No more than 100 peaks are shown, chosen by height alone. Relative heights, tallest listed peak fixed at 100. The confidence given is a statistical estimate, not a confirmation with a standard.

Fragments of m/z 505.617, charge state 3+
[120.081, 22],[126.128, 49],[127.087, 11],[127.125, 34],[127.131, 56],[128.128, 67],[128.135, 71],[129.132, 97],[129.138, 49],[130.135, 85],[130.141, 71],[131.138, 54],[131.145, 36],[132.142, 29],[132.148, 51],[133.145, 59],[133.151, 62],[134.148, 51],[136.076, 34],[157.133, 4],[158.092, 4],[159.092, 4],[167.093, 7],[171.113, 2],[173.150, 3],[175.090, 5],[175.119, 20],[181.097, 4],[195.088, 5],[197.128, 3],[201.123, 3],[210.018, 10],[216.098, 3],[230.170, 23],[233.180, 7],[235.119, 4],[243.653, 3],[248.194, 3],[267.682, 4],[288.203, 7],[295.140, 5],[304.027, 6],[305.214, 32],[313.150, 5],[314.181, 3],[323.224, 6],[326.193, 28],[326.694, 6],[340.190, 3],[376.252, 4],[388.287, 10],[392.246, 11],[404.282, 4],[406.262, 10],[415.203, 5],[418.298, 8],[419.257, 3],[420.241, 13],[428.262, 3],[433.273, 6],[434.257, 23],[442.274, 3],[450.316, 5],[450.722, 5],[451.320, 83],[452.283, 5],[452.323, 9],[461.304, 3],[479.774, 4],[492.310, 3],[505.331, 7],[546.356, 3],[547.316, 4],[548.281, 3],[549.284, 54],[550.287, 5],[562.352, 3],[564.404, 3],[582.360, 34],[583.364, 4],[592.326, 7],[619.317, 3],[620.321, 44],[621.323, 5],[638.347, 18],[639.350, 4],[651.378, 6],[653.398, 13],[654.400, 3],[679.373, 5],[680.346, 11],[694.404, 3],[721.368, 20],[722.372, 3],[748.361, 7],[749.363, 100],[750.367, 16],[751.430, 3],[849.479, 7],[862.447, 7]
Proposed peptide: [+304.2071]-EDAELAMK[+304.2071] 99%
PTMs: a TMTpro tag on the N-terminus and a TMTpro tag on K8
Calculated mass: 1513.8307 Da
Matched intensity: 76%
Cleavages seen: 7 of 7
Protein match: 2-Hydroxyacid oxidase 2 (Hao2, Q07523)
Peak labels: y1 451.32, y2 582.36, y3 653.40, b1 434.26, b2 549.28, b3 620.32, b4 749.36, b5 862.45, a1 406.26, a3 592.33, a4 721.37, tag ion 305.21, reporter ion 126.13, reporter ion 127.13, reporter ion 127.13, reporter ion 128.13, reporter ion 128.14, reporter ion 129.13, reporter ion 129.14, reporter ion 130.14, reporter ion 130.14, reporter ion 131.14, reporter ion 131.15, reporter ion 132.14, reporter ion 132.15, reporter ion 133.15, reporter ion 133.15, reporter ion 134.15, y1 M+1 452.32, b2 M+1 550.29, y2 M+1 583.36, b3 M+1 621.32, y3 M+1 654.40, a4 M+1 722.37, b4 M+1 750.37

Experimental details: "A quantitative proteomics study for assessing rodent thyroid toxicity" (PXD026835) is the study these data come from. Organism: Rattus norvegicus. Male Wistar rats were fed the direct thyroid toxicant propylthiouracil or the indirect toxicant phenytoin at two doses for 2 or 4 weeks, or 4 weeks plus 2 weeks recovery, with vehicle-diet controls, to study thyroid toxicity by multi-omics. Liver and thyroid proteomes were measured in TMTpro 16-plex mixes, each combining treatment groups, controls and a pooled reference. The runs here are the two fractions of one liver TMT mix. Proteins were subjected to digestion with trypsin. The instrument in this experiment was Q Exactive HF; ions were fragmented by HCD.